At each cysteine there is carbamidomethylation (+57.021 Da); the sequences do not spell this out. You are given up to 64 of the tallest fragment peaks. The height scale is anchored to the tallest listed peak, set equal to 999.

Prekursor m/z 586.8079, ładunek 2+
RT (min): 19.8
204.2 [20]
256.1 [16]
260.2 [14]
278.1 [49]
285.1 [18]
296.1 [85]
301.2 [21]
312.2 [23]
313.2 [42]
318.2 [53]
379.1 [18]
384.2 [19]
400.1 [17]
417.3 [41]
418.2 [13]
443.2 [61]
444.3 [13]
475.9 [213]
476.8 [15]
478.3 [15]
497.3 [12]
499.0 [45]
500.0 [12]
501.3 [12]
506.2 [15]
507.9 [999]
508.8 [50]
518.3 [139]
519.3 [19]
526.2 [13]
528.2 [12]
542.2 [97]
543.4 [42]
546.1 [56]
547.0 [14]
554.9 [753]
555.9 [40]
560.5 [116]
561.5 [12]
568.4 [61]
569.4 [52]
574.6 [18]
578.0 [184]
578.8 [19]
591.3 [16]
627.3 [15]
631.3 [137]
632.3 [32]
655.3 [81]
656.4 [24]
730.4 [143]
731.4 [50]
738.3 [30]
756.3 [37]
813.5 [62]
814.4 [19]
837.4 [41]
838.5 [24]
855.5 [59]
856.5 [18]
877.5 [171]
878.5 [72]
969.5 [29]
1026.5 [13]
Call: SAHM(+15.99)VLTVNGK
Reliability: 0.99
Elemental formula: C49H85N15O16S; Cleavages seen: 8 of 10; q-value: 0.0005; Source protein: Lipoarabinomannan carrier protein LprG (lprG, P9WK45); Position in protein: 57-67; Taxon: Mycobacterium tuberculosis; Measured neutral mass: 1171.601 Da; Stretches of unproven order: S1-A2, G10-K11
Marked peaks:
204.2 [20] [?]
256.1 [16] [?]
260.2 [14] [?]
278.1 [49] [b3-H2O]
285.1 [18] [?]
296.1 [85] [b3]
301.2 [21] [y3-NH3]
312.2 [23] [?]
313.2 [42] [?]
318.2 [53] [y3]
379.1 [18] [?]
384.2 [19] [?]
400.1 [17] [?]
417.3 [41] [y4]
418.2 [13] [y4 13C]
443.2 [61] [b4]
444.3 [13] [b4 13C]
475.9 [213] [?]
476.8 [15] [?]
478.3 [15] [?]
497.3 [12] [?]
499.0 [45] [?]
500.0 [12] [?]
501.3 [12] [?]
506.2 [15] [?]
507.9 [999] [y9^2+]
508.8 [50] [?]
518.3 [139] [y5]
519.3 [19] [y5 13C]
526.2 [13] [?]
528.2 [12] [?]
542.2 [97] [b5]
543.4 [42] [?]
546.1 [56] [?]
547.0 [14] [?]
554.9 [753] [?]
555.9 [40] [?]
560.5 [116] [?]
561.5 [12] [?]
568.4 [61] [?]
569.4 [52] [?]
574.6 [18] [?]
578.0 [184] [p-H2O^2+]
578.8 [19] [?]
591.3 [16] [?]
627.3 [15] [?]
631.3 [137] [y6]
632.3 [32] [y6 13C]
655.3 [81] [b6]
656.4 [24] [b6 13C]
730.4 [143] [y7]
731.4 [50] [y7 13C]
738.3 [30] [b7-H2O]
756.3 [37] [b7]
813.5 [62] [?]
814.4 [19] [?]
837.4 [41] [b8-H2O]
838.5 [24] [?]
855.5 [59] [b8]
856.5 [18] [b8 13C]
877.5 [171] [y8]
878.5 [72] [y8 13C]
969.5 [29] [b9]
1026.5 [13] [?]

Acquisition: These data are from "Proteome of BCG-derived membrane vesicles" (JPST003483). Organism: Mycobacterium tuberculosis variant bovis BCG. Conditions of this sample: strain: BCG; material: membrane vesicles; extract: SDS-PAGE in-gel tryptic digest. The peptides result from digestion with trypsin. Acquisition was done on LTQ Orbitrap Velos Pro. Fragment m/z values are accurate only to about 0.5.